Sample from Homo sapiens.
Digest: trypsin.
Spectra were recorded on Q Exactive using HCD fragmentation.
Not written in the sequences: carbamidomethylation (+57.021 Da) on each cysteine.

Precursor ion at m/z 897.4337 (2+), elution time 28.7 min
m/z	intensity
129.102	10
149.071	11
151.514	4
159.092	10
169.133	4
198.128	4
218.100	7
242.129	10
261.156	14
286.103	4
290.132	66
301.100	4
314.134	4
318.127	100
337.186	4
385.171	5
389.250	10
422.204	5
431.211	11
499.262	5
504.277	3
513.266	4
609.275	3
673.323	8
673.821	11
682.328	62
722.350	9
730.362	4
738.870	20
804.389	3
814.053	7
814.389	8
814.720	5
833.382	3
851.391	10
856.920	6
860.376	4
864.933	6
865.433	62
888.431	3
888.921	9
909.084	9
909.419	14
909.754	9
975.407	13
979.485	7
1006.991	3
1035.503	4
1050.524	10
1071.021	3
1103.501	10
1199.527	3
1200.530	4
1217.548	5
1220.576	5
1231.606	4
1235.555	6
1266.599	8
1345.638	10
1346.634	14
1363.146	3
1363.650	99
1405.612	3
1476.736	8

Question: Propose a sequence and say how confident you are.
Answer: WMIPSEAKESMDKNK
Estimated confidence: confident

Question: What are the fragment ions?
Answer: y1-H2O 129.102; Imm-W 159.092; y2 261.156; a2 290.132; int PSE 314.134; b2 318.127; int PSEA 385.171; y3 389.250; b3 431.211; y4 504.277; int PSEAK 513.266; y12-H2O++ 673.323; y12-NH3++ 673.821; y12++ 682.328; y6 722.350; y13-NH3++ 730.362; y13++ 738.870; y14++ 804.389; y7-H2O 833.382; y7 851.391; precursor-H2O++ 888.431; precursor-NH3++ 888.921; y8 979.485; y9 1050.524; y11 1266.599; y12-H2O 1345.638; y12-NH3 1346.634; y12 1363.650; b12 1405.612; y13 1476.736

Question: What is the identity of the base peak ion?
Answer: The peak at m/z 318.127 is assigned to b2, which represents the first 2 residues (WM), charge 1+.

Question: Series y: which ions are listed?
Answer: y2, y3, y4, y6, y7, y8, y9, y11, y12, y13 and y14.

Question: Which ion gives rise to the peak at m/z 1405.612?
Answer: The signal at m/z 1405.612 corresponds to b12, namely the first 12 residues (WMIPSEAKESMD), charge 1+.

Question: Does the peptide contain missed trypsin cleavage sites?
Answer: 2 left uncut: after K8 and K13.